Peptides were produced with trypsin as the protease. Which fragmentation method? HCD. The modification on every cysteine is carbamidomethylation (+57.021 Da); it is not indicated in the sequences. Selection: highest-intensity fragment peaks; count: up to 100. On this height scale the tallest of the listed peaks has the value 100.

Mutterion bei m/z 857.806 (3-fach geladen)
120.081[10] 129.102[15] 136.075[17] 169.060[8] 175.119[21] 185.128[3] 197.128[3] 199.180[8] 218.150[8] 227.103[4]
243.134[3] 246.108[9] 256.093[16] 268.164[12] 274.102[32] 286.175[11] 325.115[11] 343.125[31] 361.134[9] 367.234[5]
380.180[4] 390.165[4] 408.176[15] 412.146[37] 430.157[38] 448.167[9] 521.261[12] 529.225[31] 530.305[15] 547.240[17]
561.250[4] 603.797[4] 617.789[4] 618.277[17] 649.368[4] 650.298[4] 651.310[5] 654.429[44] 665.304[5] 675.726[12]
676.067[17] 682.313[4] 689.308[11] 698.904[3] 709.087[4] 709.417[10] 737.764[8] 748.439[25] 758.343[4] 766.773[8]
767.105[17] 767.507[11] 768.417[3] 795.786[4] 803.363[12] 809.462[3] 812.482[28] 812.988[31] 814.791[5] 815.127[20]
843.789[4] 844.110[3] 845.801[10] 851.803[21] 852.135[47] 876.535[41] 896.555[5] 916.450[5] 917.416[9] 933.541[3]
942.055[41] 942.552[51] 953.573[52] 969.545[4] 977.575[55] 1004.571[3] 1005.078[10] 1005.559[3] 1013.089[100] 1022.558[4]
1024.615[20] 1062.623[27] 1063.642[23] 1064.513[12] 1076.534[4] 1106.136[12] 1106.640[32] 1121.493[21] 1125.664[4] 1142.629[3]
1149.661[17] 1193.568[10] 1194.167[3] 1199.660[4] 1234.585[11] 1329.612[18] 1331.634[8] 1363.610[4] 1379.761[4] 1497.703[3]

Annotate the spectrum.
- y(1), 175.119
- y(5), 530.305
- y(11)^2, 649.368
- y(12)^2, 698.904
- y(13)^2, 748.439
- y(14)^2, 812.482
- y(15)^2, 876.535
- y(16)^2, 942.055
- y(17)^2, 977.575
- y(18)^2, 1013.089
- y(19)^2, 1062.623
- y(20)^2, 1106.136
- y(21)^2, 1149.661
- y(21)^3, 766.773
- y(22)^3, 795.786
- y(23)^3, 814.791
- b(3), 274.102
- b(4), 361.134
- b(5), 448.167
- b(6), 547.240
- b(7), 618.277
- b(8), 689.308
- b(11), 1076.534
- y(12)-NH3, 1379.761
- y(16)-NH3^2, 933.541
- y(18)-NH3^2, 1004.571
- b(2)-H2O, 169.060
- b(3)-H2O, 256.093
- b(4)-H2O, 343.125
- b(5)-H2O, 430.157
- b(6)-H2O, 529.225
- a(3), 246.108
- parent-H2O^3, 851.803
- parent-NH3^3, 852.135
- LE internal, 243.134
- y(21)^3 13C, 767.105
- y(14)^2 13C, 812.988
- y(16)^2 13C, 942.552
- y(20)^2 13C, 1106.640

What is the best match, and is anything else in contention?
- [+42.0106]-SGSSSVAAMKKVVQQLRLEAGLNR, 99%